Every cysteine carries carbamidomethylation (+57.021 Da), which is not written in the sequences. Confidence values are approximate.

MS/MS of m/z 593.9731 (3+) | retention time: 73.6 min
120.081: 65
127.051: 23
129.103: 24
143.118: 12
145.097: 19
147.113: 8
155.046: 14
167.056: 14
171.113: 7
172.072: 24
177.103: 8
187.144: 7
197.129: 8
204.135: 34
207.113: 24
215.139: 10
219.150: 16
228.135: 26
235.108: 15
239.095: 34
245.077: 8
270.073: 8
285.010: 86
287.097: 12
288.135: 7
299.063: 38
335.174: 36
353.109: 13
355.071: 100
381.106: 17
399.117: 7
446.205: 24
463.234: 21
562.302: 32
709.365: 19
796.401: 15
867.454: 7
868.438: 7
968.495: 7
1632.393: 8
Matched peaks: 147.113 (y1 +K) | 204.135 (y2 +G) | 335.174 (y3 +M) | 463.234 (y4 +Q) | 562.302 (y5 +V) | 709.365 (y6 +F) | 796.401 (y7 +S) | 968.495 (y9 +TA) | 172.072 (b2 +GN) | 287.097 (b3 +D) | 129.103 (y1-H2O) | 446.205 (y4-NH3) | 155.046 (b2-NH3) | 270.073 (b3-NH3) | 399.117 (b4-NH3) | 120.081 (imm(F))
Best hit: GNDEIGLLTASFVQMGK [0.99]
Modifications: none
Calculated mass: 1778.8873 Da
Mass error: +5.7 ppm
Matched intensity: 40%
Backbone bonds with an ion: 10 of 16
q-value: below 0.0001
Measured neutral mass: 1778.897 Da

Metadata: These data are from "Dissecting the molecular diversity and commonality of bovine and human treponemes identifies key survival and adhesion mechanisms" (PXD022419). Proteolysis was carried out with trypsin. The peptides were measured on Q Exactive.